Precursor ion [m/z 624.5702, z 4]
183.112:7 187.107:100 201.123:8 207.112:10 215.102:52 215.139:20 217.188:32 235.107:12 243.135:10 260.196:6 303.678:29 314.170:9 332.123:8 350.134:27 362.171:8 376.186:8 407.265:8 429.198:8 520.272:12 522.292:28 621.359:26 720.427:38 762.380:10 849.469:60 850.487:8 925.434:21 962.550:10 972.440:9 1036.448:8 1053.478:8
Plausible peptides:
* FSDVAGAEEEKQELIEVVDFLK - 0.90
Mods: none
Elemental formula: C112H175N25O39
Theoretical neutral mass: 2494.2479 Da
Matched intensity: 42%
From protein: ATP-dependent zinc metalloprotease FtsH (ftsH, A0AAX1K1F0)
Location: 185-206
Stretches of unproven order: F1-S2, V4-L14, L21-K22
Assigned peaks:
849.469  y7
720.427  y6
522.292  y4
350.134  b3
621.359  y5
235.107  b2
207.112  a2
962.550  y8
376.186  int. DFL
362.171  int. VDF
332.123  b3-H2O
407.265  y3
260.196  y2
Apparently also in the isolation window: DVVDVFEATTAYMQYNQTGTNK, 4+, precursor 624.54. Ions: b2 215.102, b3 314.170, b4 429.198, y5 520.272, y8 925.434

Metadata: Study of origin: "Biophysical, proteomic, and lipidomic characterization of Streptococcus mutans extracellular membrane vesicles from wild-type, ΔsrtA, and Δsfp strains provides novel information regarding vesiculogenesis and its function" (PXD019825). Taxon: Streptococcus mutans serotype C. Conditions of this sample: material: cytoplasmic membrane; medium: Terleckyj defined medium; genotype: wild type. Proteins were cut into peptides with trypsin. The instrument was Q Exactive HF.